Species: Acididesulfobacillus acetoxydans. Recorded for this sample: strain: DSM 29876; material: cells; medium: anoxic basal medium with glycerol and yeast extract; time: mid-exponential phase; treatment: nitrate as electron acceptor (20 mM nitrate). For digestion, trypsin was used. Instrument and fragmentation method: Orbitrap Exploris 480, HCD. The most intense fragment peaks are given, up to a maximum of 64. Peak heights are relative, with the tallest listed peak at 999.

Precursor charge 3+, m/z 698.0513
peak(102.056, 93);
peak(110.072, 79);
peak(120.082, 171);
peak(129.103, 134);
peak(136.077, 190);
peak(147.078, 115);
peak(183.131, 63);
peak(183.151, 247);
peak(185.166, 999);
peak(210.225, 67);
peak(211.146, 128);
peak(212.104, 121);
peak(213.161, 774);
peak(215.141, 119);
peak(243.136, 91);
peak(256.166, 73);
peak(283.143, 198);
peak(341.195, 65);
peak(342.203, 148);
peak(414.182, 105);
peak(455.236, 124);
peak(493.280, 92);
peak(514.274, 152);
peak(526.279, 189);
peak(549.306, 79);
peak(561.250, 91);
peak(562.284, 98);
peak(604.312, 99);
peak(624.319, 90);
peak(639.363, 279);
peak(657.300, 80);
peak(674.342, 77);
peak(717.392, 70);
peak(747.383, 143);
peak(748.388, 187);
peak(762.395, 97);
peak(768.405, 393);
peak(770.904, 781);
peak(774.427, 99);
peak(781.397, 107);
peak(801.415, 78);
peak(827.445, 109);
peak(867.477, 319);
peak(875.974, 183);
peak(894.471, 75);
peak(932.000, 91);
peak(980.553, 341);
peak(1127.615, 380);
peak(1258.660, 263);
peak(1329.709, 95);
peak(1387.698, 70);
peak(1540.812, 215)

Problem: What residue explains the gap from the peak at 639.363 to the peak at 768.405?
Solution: Taking the difference yields 129.042, in agreement with glutamate (E), residue mass 129.043.

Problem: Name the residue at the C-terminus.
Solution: K = lysine.

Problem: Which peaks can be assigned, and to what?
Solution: y3 +GHK 341.20 | y4 +N 455.24 | y5 +A 526.28 | y6 +L 639.36 | y7 +E 768.41 | y8 +V 867.48 | y9 +L 980.55 | y10 +F 1127.62 | y11 +M 1258.66 | y12 +A 1329.71 | y14 +PN 1540.81 | y14(2+) 770.90 | y15(2+) +L 827.45 | y16(2+) +P 875.97 | b2 +VL 213.16 | b3 +E 342.20 | y1-H2O 129.10 | y14-NH3(2+) 762.40 | y17-NH3(2+) 932.00 | a2 185.17 | PL-CO internal 183.15 | PL internal 211.15 | PN internal 212.10 | LE-CO internal 215.14 | LE internal 243.14 | PNA internal 283.14 | PNAM internal 414.18 | PLPNA internal 493.28 | PNAMF internal 561.25 | PLPNAM internal 624.32 | imm(E) 102.06 | imm(H) 110.07 | imm(F) 120.08

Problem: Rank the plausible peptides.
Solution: VLEPLPNAMFLVELANGHK [99%]